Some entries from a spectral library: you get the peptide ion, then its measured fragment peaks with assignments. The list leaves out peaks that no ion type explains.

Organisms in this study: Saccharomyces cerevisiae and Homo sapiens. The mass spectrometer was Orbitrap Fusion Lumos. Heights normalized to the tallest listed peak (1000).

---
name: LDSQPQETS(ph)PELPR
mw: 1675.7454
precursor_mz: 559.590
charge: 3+
peak_list:
  - [175.119, 223, "y_1"]
  - [201.124, 481, "a_2"]
  - [229.119, 806, "b_2"]
  - [255.146, 172, "y_2-NH3"]
  - [272.172, 599, "y_2"]
  - [298.141, 67, "b_3-H2O"]
  - [306.180, 459, "y_5++"]
  - [313.115, 120, "int(DSQ-H2O)"]
  - [316.151, 159, "b_3"]
  - [331.126, 95, "int(DSQ)"]
  - [337.152, 78, "int(PQE-H2O)"]
  - [340.691, 243, "y_6-H3PO4++"]
  - [355.162, 629, "int(PQE)"]
  - [385.257, 477, "y_3"]
  - [391.214, 68, "y_7-H3PO4++"]
  - [426.199, 238, "b_4-H2O"]
  - [444.210, 234, "b_4"]
  - [456.211, 61, "int(PQET)"]
  - [496.288, 75, "y_4-H2O"]
  - [514.299, 330, "y_4"]
  - [568.293, 81, "y_10-H3PO4++"]
  - [568.794, 109, "y_10-H3PO4++ isotope"]
  - [608.276, 103, "y_10-H2O++"]
  - [611.352, 1000, "y_5"]
  - [617.281, 263, "y_10++"]
  - [669.323, 72, "b_6"]
  - [680.374, 253, "y_6-H3PO4"]
  - [778.350, 69, "y_6"]
  - [781.423, 105, "y_7-H3PO4"]
  - [879.399, 94, "y_7"]
  - [910.465, 163, "y_8-H3PO4"]
  - [990.432, 84, "y_8-H2O"]
  - [1135.580, 60, "y_10-H3PO4"]
Conf.: confident

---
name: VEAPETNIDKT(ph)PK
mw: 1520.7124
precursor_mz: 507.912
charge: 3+
peak_list:
  - [129.103, 614, "y_1-H2O"]
  - [130.087, 46, "y_1-NH3"]
  - [141.103, 122, "int(AP-CO)"]
  - [147.113, 100, "y_1"]
  - [169.098, 101, "int(AP)"]
  - [173.093, 81, "int(EA-CO)"]
  - [199.108, 133, "int(PE-CO)"]
  - [201.087, 50, "int(EA)"]
  - [201.124, 1000, "a_2"]
  - [226.156, 125, "y_2-H2O"]
  - [227.103, 244, "int(PE)"]
  - [229.119, 875, "b_2"]
  - [244.167, 659, "y_2"]
  - [298.141, 50, "int(EAP)"]
  - [300.157, 115, "b_3"]
  - [310.141, 53, "int(PET-H2O)"]
  - [327.204, 345, "y_3-H3PO4"]
  - [328.151, 82, "int(PET)"]
  - [408.197, 98, "y_10+++"]
  - [425.181, 71, "y_3"]
  - [442.195, 96, "int(PETN)"]
  - [444.208, 49, "int(TNID)"]
  - [498.745, 73, "y_8++"]
  - [553.280, 125, "y_4"]
  - [555.280, 65, "int(PETNI)"]
  - [562.804, 278, "y_10-H3PO4++"]
  - [598.324, 189, "y_11-H3PO4++"]
  - [602.787, 78, "y_10-H2O++"]
  - [603.284, 116, "y_10-NH3++"]
  - [611.792, 893, "y_10++"]
  - [638.305, 58, "y_11-H2O++"]
  - [647.310, 375, "y_11++"]
  - [668.304, 211, "y_5"]
  - [670.306, 88, "int(PETNID)"]
  - [702.826, 107, "y_12-H2O++"]
  - [711.831, 100, "y_12++"]
  - [741.345, 66, "b_7"]
  - [781.388, 98, "y_6"]
  - [797.453, 46, "y_7-H3PO4"]
  - [895.433, 107, "y_7"]
  - [898.503, 77, "y_8-H3PO4"]
  - [979.447, 67, "y_8-NH3"]
  - [996.480, 279, "y_8"]
  - [1027.544, 46, "y_9-H3PO4"]
  - [1125.523, 92, "y_9"]
  - [1222.572, 64, "y_10"]
Conf.: confident

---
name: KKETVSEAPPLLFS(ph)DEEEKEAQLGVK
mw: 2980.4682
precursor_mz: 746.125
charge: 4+
peak_list:
  - [169.098, 37, "int(AP)"]
  - [183.150, 102, "int(PL-CO)"]
  - [189.088, 53, "int(SE-CO)"]
  - [211.145, 160, "int(PL)"]
  - [217.083, 124, "int(SE)"]
  - [246.182, 35, "y_2"]
  - [257.198, 33, "b_2"]
  - [288.120, 98, "int(SEA)"]
  - [303.204, 132, "y_3"]
  - [308.198, 73, "y_6++"]
  - [324.229, 84, "int(PLL)"]
  - [387.189, 32, "int(EEK)"]
  - [392.714, 32, "b_7-H2O++"]
  - [401.721, 28, "b_7++"]
  - [416.289, 110, "y_4"]
  - [421.283, 61, "int(PPLL)"]
  - [428.234, 54, "b_8-H2O++"]
  - [436.765, 51, "y_8++"]
  - [437.239, 113, "b_8++"]
  - [476.760, 49, "b_9-H2O++"]
  - [485.766, 154, "b_9++"]
  - [492.282, 27, "y_9-H2O++"]
  - [501.287, 55, "y_9++"]
  - [534.293, 86, "b_10++"]
  - [544.349, 54, "y_5"]
  - [556.806, 29, "y_10-H2O++"]
  - [565.810, 31, "y_10++"]
  - [568.350, 61, "b_5-H2O"]
  - [586.359, 123, "b_5"]
  - [590.836, 53, "b_11++"]
  - [615.385, 147, "y_6"]
  - [621.325, 45, "y_11-H2O++"]
  - [630.331, 73, "y_11++"]
  - [647.377, 33, "b_12++"]
  - [673.393, 35, "b_6"]
  - [687.842, 28, "y_12++"]
  - [688.344, 33, "y_12++ isotope"]
  - [703.679, 515, "y_18+++"]
  - [722.354, 141, "y_13-H3PO4++"]
  - [726.417, 57, "y_7-H2O"]
  - [744.427, 231, "y_7"]
  - [784.418, 40, "b_7-H2O"]
  - [802.432, 153, "b_7"]
  - [845.474, 83, "a_8"]
  - [852.430, 417, "y_15-H3PO4++"]
  - [855.459, 173, "b_8-H2O"]
  - [872.523, 104, "y_8"]
  - [873.470, 1000, "b_8"]
  - [901.421, 85, "y_15++"]
  - [908.973, 156, "y_16-H3PO4++"]
  - [957.499, 728, "y_17-H3PO4++"]
  - [1001.567, 74, "y_9"]
  - [1006.026, 379, "y_18-H3PO4++"]
  - [1006.511, 509, "y_18-H3PO4++ isotope"]
  - [1055.014, 208, "y_18++"]
  - [1130.607, 65, "y_10"]
  - [1180.661, 45, "b_11"]
  - [1259.653, 61, "y_11"]
  - [1374.679, 44, "y_12"]
  - [1443.702, 56, "y_13-H3PO4"]
  - [1703.852, 31, "y_15-H3PO4"]
Conf.: confident